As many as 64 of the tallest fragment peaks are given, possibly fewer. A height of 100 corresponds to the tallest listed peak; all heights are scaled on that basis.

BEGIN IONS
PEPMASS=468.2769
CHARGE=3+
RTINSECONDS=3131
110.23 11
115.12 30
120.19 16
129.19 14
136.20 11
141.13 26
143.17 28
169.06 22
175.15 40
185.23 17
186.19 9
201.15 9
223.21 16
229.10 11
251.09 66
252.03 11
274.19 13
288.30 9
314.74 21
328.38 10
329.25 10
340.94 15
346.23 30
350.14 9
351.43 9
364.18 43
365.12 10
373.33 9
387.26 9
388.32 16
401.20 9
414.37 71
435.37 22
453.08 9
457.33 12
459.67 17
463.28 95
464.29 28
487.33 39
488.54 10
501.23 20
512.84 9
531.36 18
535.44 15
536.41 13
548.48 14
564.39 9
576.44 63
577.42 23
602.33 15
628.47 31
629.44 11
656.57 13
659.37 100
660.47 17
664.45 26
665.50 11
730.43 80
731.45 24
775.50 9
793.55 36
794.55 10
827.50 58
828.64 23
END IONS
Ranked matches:
* HLLVIPAGDNVVR	99%
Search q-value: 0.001
Organism: Methylorubrum extorquens
Ions assigned: 659.37 = y6, 463.28 = b4, 730.43 = y7, 414.37 = y8 2+, 251.09 = b2, 576.44 = b5, 827.50 = y8, 364.18 = b3, 175.15 = y1, 487.33 = y4, 346.23 = b3-H2O, 464.29 = b4 isotope, 731.45 = y7 isotope, 577.42 = b5 isotope, 828.64 = y8 isotope, 435.37 = a4, 660.47 = y6 isotope, 223.21 = a2, 602.33 = y5, 274.19 = y2, 365.12 = b3 isotope, 328.38 = b6-H2O 2+, 401.20 = b8 2+, 373.33 = y3

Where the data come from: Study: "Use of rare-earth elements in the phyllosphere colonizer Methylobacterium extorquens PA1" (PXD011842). Sample organism: Methylorubrum extorquens PA1. Conditions of this sample: strain: PA1; material: bacterial cells. Digestion enzyme: trypsin. MS2 spectra: HCD, acquired on Orbitrap Fusion. Expect fragment mass errors of up to 0.5 m/z.